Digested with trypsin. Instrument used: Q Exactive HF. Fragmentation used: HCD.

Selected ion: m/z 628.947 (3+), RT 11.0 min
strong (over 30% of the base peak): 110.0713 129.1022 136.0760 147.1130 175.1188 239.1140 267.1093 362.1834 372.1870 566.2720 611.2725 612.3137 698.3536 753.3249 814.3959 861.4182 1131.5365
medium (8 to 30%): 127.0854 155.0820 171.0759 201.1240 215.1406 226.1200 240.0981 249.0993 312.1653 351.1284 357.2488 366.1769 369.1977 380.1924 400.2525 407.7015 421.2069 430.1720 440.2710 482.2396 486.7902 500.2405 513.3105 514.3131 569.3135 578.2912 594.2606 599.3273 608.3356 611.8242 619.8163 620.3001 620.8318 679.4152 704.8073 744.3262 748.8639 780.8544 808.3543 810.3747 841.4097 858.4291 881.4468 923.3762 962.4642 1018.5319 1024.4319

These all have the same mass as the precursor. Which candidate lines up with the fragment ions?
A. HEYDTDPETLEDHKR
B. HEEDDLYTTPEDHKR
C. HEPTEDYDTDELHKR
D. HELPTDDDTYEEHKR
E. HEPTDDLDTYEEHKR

D

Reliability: high, 99%
Peak annotations: [(110.0713, "imm(H)"), (175.1188, "y1"), (267.1093, "b2"), (698.3536, "y5"), (753.3249, "y12^2+"), (362.1834, "b3-H2O"), (239.1140, "a2"), (861.4182, "y6"), (136.0760, "imm(Y)"), (380.1924, "b3"), (569.3135, "y4"), (962.4642, "y7"), (440.2710, "y3"), (808.3543, "b7"), (923.3762, "b8"), (744.3262, "y12-H2O^2+"), (1024.4319, "b9"), (704.8073, "y11^2+"), (249.0993, "b2-H2O"), (578.2912, "b5")]